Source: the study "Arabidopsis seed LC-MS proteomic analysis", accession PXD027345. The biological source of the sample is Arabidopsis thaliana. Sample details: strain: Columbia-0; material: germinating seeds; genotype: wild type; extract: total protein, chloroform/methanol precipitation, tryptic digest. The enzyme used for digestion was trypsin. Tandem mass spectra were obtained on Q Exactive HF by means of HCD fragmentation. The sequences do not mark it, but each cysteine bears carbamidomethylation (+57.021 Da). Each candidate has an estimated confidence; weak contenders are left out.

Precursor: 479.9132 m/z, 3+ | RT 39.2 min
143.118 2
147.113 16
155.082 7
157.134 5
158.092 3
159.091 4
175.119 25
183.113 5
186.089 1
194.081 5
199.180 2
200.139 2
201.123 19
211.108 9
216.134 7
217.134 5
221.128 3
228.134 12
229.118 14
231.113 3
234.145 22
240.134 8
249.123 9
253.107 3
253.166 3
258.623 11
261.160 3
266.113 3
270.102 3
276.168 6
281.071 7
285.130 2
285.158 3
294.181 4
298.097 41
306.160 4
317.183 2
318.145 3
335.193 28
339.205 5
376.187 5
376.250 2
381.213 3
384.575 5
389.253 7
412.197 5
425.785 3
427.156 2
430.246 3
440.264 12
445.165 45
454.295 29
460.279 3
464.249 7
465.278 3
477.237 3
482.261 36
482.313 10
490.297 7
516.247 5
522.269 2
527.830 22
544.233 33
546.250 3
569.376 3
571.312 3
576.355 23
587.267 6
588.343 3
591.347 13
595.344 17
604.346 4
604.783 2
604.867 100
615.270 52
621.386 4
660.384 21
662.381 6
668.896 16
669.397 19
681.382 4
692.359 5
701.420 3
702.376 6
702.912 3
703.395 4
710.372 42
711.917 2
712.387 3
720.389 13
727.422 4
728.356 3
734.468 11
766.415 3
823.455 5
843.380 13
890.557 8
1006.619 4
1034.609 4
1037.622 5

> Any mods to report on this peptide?
No, none to report.

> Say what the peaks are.
147.113 → y1
234.145 → y2
335.193 → y3
482.261 → y4
595.344 → y5
710.372 → y6
823.455 → y7
298.097 → b2
445.165 → b3
544.233 → b4
615.270 → b5
728.356 → b6
843.380 → b7
216.134 → y2-H2O
317.183 → y3-H2O
464.249 → y4-H2O
692.359 → y6-H2O
427.156 → b3-H2O
270.102 → a2
376.187 → int. DIF
477.237 → int. DIFT

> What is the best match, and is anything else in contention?
CHFVAIDIFTSK
Estimated confidence: 0.99

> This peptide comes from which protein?
Eukaryotic translation initiation factor 5A-1 (ELF5A-1, Q9XI91), residues 57 to 68 (shared; other genes: 1).

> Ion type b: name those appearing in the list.
b2, b3, b4, b5, b6 and b7.